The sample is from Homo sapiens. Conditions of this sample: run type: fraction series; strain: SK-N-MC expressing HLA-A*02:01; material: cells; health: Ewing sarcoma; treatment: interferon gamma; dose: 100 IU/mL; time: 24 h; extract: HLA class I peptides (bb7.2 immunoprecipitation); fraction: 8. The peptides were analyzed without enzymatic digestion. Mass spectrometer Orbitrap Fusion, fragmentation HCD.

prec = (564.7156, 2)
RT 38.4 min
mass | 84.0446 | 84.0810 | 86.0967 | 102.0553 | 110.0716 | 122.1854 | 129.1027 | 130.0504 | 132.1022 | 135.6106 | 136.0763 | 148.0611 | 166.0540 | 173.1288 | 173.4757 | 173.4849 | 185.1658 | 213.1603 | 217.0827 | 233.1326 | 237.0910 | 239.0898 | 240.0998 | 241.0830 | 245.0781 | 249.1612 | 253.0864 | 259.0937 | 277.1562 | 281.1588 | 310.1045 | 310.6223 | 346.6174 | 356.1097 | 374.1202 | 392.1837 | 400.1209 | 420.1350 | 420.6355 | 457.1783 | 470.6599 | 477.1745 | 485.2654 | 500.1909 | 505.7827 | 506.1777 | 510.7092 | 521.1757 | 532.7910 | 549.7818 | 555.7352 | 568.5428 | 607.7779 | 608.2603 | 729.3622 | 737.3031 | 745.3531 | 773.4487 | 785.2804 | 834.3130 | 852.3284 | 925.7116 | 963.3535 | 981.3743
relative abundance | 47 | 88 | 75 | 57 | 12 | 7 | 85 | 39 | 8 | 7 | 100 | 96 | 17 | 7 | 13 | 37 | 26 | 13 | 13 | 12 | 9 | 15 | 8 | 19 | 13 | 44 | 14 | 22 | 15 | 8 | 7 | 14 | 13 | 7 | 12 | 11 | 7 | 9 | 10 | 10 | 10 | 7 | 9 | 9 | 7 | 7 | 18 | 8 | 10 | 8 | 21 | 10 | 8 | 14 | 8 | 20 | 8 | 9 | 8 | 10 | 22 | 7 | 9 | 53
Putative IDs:
#1 YLDSEEDEE (confidence 99%)
Modified residues: none
Molecular formula: C46H65N9O24
Precursor mass error: +2.1 ppm
Protein: Interferon alpha-inducible protein 6 (IFI6, P09912)
Residues: 122-130
Protein's organism: Homo sapiens
Residues the ladder does not order: Y1-L2, S4-E5
Assignments: y1 (148.0611), y4 (521.1757), b2 (277.1562), b3 (392.1837), b5 (608.2603), b6 (737.3031), b7 (852.3284), b8 (981.3743), y1-H2O (130.0504), y2-H2O (259.0937), y3-H2O (374.1202), b7-H2O (834.3130), a2 (249.1612), SE internal (217.0827), ED internal (245.0781), imm. E-H2O (84.0446), imm. L/I (86.0967), imm. E (102.0553), imm. Y (136.0763)